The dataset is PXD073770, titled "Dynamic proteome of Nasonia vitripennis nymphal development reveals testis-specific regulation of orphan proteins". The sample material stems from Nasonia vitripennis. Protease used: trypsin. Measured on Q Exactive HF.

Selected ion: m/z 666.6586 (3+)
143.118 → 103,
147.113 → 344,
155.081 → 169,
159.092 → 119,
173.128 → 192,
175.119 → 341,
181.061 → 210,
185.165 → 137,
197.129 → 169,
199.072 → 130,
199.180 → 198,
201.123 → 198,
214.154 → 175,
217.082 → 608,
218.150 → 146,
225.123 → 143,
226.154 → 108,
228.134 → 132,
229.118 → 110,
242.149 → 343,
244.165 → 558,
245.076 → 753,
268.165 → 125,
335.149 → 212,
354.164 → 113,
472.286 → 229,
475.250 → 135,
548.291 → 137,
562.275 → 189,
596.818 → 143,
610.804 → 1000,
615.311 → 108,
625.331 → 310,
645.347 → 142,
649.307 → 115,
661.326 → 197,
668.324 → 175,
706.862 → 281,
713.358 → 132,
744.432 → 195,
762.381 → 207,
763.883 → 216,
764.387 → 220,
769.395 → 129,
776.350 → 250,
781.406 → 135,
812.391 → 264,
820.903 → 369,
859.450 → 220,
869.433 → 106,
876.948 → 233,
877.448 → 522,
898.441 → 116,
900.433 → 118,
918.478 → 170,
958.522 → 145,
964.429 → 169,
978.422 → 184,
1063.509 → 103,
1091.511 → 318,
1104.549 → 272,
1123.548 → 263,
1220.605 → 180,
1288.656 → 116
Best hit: DELNNYGPHVDGLVEQAK - confident, 99%
PTMs: none
Elemental formula: C86H132N24O31
Monoisotopic mass: 1996.9490 Da
Precursor mass error: +2.5 ppm
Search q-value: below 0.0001
Protein: Microtubule-actin cross-linking factor 1 (A0A7M7Q4I4)
Residues: 776-793
Taxon: Nasonia vitripennis
Neutral mass: 1996.954 Da
Ion assignments: 147.113 [y1] | 201.123 [y2-17] | 217.082 [a2] | 218.150 [y2] | 245.076 [b2] | 475.250 [y4] | 548.291 [y10^2] | 596.818 [y11^2] | 625.331 [y12^2] | 706.862 [y13^2] | 744.432 [y7] | 763.883 [y14^2] | 764.387 [y14^2 13C] | 812.391 [y15-17^2] | 820.903 [y15^2] | 859.450 [y8] | 877.448 [y16^2] | 958.522 [y9]
Likely interfering peptide: QIEVYFPPQEQDTIHR/3 at m/z 667.34, with 175.119 [y1] | 242.149 [b2] | 769.395 [y6] | 898.441 [y7] | 1123.548 [y9] | 1220.605 [y10]